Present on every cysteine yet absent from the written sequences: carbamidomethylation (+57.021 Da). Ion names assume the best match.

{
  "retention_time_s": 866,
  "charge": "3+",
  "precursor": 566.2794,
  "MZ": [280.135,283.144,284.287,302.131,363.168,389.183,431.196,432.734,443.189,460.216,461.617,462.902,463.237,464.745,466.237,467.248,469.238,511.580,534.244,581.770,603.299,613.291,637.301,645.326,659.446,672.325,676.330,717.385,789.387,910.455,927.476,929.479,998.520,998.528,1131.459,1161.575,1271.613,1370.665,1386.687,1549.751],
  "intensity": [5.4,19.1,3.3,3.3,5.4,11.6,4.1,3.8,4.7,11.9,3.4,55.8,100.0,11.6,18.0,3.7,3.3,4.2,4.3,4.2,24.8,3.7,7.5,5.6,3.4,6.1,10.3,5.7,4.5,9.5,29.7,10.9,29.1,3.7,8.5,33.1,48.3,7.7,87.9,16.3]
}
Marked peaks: y3 +YQR 466.237, y4 +H 603.299, y7 +PNL 927.476, y8 +A 998.520, y9 +Y 1161.575, y10(2+) +Q 645.326, y11 +P 1386.687, y11(3+) 462.902, y12 +Y 1549.751, y7-17 910.455, a2 283.144, internal QYA 363.168, internal YPQ 389.183, internal PQYA 460.216
Likeliest peptide: FYPQYAPNLHYQR, very high
Mods: none; Molecular formula: C81H109N21O20; Monoisotopic mass: 1695.8158 Da; Mass error: +0.4 ppm; Intensity explained: 56%; Bonds covered: 8 of 12; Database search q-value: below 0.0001; Taxon: Saccharomyces cerevisiae; Measured neutral mass: 1695.816 Da; Residues the ladder does not order: P7-L9, Y11-R13

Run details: The sample comes from Saccharomyces cerevisiae. Vacuoles isolated from stationary-phase yeast cells; label-free LC-MS/MS acquired on Orbitrap Eclipse and timsTOF Pro for cross-validation. The sample: strain: BY4741; material: isolated vacuoles; genotype: wild type; time: stationary phase. The protease here was trypsin.